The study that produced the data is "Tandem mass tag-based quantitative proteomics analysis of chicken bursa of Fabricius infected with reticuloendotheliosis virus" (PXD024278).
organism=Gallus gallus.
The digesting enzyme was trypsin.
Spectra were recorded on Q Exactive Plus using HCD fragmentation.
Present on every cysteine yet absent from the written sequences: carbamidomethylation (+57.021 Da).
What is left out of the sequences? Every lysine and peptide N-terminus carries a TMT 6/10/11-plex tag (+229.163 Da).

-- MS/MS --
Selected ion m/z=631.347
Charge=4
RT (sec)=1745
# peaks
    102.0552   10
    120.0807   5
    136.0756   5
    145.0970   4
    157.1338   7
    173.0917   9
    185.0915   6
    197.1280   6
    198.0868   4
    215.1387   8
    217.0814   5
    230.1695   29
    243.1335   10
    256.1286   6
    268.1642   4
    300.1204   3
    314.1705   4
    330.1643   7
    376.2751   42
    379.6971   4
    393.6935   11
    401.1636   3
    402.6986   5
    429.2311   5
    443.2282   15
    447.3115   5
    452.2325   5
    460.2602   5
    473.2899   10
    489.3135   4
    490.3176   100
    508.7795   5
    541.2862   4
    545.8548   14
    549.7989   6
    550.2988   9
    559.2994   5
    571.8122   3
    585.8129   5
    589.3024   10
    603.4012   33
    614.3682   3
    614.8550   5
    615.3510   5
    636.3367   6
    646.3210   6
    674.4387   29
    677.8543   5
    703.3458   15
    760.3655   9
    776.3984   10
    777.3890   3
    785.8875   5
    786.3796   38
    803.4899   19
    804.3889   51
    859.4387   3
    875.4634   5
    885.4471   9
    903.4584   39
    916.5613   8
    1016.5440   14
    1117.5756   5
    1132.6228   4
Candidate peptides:
- ETEGGTVLTATTSELEAINK, firm, 99%
Modifications: only the fixed ones; Chemical formula: C102[13C]8H186N24[15N]2O40; Calculated monoisotopic mass: 2521.3529 Da; Explained intensity: 73%; Source protein: Structural maintenance of chromosomes protein (SMC3, Q8AWB8); Species: Gallus gallus; Neutral mass: 2521.359 Da; Order taken from the database: E1-T2, T9-E14
Fragment matches:
102.06,imm. E
145.10,internal TA-CO
173.09,internal TA
197.13,internal LT-H2O
215.14,internal LT
217.08,internal SE
230.17,tag ion
243.13,internal EL
314.17,internal LEA
330.16,internal SEL
376.28,y1
460.26,b2
473.29,y2-NH3
490.32,y2
589.30,b3
603.40,y3
646.32,b4
674.44,y4
703.35,b5
776.40,a6
786.38,b6-H2O
803.49,y5
804.39,b6
875.46,a7
885.45,b7-H2O
903.46,b7
916.56,y6
1016.54,b8